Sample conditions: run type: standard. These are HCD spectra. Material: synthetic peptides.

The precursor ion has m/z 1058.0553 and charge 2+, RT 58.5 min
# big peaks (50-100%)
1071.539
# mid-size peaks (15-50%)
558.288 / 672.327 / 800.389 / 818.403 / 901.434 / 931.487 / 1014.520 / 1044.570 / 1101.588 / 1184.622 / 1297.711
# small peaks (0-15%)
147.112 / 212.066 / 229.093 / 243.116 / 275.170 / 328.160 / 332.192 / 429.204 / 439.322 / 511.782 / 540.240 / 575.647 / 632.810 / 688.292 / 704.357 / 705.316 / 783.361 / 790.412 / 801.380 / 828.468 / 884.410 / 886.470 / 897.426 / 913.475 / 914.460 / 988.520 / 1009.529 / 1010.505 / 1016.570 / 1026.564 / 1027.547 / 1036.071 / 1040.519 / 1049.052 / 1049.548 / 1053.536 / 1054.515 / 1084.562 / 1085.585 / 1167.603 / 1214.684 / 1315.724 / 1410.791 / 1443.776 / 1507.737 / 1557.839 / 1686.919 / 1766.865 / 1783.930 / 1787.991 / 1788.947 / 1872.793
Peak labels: y1 (147.11); b2-NH3 (212.07); b2 (229.09); y2 (275.17); b3 (328.16); y3 (332.19); b4 (429.20); b5-H2O (540.24); y5 (558.29); y6 (672.33); b6-NH3 (688.29); b6 (705.32); y7-NH3 (783.36); a7 (790.41); y7 (800.39); b7-NH3 (801.38); b7 (818.40); y8-NH3 (884.41); y8 (901.43); b8-H2O (913.48); b8-NH3 (914.46); b8 (931.49); y9 (1014.52); a9 (1016.57); b9-H2O (1026.56); b9-NH3 (1027.55); b9 (1044.57); p-H2O++ (1049.05); p-NH3++ (1049.55); y10-H2O (1053.54); y10-NH3 (1054.52); y10 (1071.54); b10-NH3 (1084.56); b10 (1101.59); y11-NH3 (1167.60); y11 (1184.62); b11 (1214.68); y12 (1297.71); b12 (1315.72); y13 (1410.79); b13 (1443.78); b14 (1557.84); y15 (1686.92); b16 (1783.93)
Call: NNVTEFILLGLTQNPEGQK - high
Modified residues: none
Precursor mass error: -2.2 ppm
Intensity explained: 93%
Bond coverage: 15 of 18
Neutral mass: 2114.096 Da
Residues whose order the peaks leave open: E5-F6, P15-E16